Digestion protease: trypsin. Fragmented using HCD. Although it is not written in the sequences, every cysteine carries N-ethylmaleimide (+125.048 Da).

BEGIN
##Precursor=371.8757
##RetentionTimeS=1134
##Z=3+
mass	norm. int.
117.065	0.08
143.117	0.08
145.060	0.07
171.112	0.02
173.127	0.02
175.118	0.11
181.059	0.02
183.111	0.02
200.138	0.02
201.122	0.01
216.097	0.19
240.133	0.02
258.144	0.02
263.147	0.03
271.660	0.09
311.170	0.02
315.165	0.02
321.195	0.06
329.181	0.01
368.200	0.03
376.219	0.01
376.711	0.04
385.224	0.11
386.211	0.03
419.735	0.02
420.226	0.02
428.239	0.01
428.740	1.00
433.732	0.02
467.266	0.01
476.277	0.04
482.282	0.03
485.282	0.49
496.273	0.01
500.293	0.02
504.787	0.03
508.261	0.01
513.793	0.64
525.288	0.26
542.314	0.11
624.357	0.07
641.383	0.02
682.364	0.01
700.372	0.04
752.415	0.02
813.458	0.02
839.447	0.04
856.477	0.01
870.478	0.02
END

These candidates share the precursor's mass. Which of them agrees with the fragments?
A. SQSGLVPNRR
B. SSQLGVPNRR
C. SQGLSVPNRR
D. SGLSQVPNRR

D fits best. Per candidate, the matched b and y ions number 7 for A, 6 for B, 8 for C and 12 for D.

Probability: 99%
Peaks accounted for: 175.118 -> y(1), 542.314 -> y(4), 271.660 -> y(4)++, 641.383 -> y(5), 321.195 -> y(5)++, 385.224 -> y(6)++, 856.477 -> y(7), 428.740 -> y(7)++, 485.282 -> y(8)++, 513.793 -> y(9)++, 145.060 -> b(2), 258.144 -> b(3), 428.239 -> y(3)-NH3, 525.288 -> y(4)-NH3, 263.147 -> y(4)-NH3++, 624.357 -> y(5)-NH3, 752.415 -> y(6)-NH3, 376.711 -> y(6)-NH3++, 839.447 -> y(7)-NH3, 419.735 -> y(7)-H2O++, 420.226 -> y(7)-NH3++, 476.277 -> y(8)-H2O++, 504.787 -> y(9)-H2O++, 240.133 -> b(3)-H2O, 117.065 -> a(2), 143.117 -> GL-CO internal, 171.112 -> GL internal, 173.127 -> LS-CO internal, 183.111 -> LS-H2O internal, 201.122 -> LS internal, 216.097 -> SQ internal, 311.170 -> VPN internal, 315.165 -> SQV internal, 329.181 -> LSQ internal, 368.200 -> PNR internal